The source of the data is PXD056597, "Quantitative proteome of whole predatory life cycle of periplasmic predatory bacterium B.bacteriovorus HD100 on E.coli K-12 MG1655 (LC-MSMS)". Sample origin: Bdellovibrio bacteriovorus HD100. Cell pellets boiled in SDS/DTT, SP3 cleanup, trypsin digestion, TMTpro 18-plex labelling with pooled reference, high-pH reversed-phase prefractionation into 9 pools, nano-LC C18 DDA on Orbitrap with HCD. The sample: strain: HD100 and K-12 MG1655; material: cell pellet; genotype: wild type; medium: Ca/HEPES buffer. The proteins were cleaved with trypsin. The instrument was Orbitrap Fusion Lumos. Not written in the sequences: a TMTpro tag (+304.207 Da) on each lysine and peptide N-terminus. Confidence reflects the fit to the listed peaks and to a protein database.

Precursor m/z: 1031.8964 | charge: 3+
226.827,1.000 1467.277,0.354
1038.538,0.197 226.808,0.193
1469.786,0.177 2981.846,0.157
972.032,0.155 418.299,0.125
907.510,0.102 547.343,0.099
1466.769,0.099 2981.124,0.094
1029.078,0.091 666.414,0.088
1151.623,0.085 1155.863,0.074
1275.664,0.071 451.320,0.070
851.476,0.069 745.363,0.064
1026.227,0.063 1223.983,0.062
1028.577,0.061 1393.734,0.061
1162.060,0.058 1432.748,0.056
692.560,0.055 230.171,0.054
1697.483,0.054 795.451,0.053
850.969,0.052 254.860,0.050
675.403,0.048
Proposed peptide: LEFQTSEEKLEIGGEETNK
Est. probability: 98%
Monoisotopic mass: 3092.6699 Da; Precursor mass error: -0.8 ppm; Matched intensity: 34%; Bonds covered: 9 of 18; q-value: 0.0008; Species: Bdellovibrio bacteriovorus; Measured neutral mass: 3092.667 Da; Order not fixed by the main ion series: F3-K9, G13-E15, T17-N18
Peak assignments: b_1 at 418.30, y_1 at 451.32, b_2 at 547.34, y_3 at 666.41, y_4 at 795.45, b_9(2+) at 850.97, b_9(2+) iso1 at 851.48, b_10(2+) at 907.51, b_11(2+) at 972.03, p-17(3+) at 1026.23, b_12(2+) at 1028.58, b_12(2+) iso1 at 1029.08, y_7 at 1038.54, y_8 at 1151.62, y_10 at 1393.73